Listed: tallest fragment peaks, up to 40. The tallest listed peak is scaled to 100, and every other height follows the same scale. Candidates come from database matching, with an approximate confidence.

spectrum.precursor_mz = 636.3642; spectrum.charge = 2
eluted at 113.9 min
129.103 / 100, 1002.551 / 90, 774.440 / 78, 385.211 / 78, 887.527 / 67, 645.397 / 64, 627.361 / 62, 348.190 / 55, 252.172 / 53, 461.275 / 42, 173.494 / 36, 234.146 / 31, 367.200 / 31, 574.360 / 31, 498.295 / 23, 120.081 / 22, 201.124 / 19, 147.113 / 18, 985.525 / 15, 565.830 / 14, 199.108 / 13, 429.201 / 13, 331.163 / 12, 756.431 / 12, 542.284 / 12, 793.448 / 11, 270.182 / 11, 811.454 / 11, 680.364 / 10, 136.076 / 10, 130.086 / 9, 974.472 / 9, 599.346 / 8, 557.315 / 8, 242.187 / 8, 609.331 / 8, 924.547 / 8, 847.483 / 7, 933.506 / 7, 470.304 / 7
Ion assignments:
129.10  y1-H2O
1002.55  y9
774.44  y7
385.21  b3
887.53  y8
645.40  y6
627.36  precursor-H2O++
348.19  y3
252.17  b2-H2O
461.28  y4
234.15  y2
367.20  b3-H2O
574.36  y5
498.30  b4
147.11  y1
985.53  y9-NH3
565.83  y10++
429.20  internal-DLEA
331.16  y3-NH3
756.43  y7-H2O
793.45  b7-H2O
270.18  b2
811.45  b7
680.36  b6-H2O
130.09  y1-NH3
557.32  y10-NH3++
242.19  a2
609.33  b5-H2O
924.55  b8
470.30  a4
Sequence: (fo)-LKDLEALLNSK, 0.90
Modified residues: formylation on the N-terminus
Formula: C56H98N14O19
Backbone bonds with an ion: 10 of 10
Observed mass: 1270.714 Da
Order taken from the database: none

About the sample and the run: Species: Sus scrofa. Sample conditions: material: vocal fold; treatment: decellularized. Digestion of the proteins employed trypsin. The spectra were recorded on Orbitrap Fusion.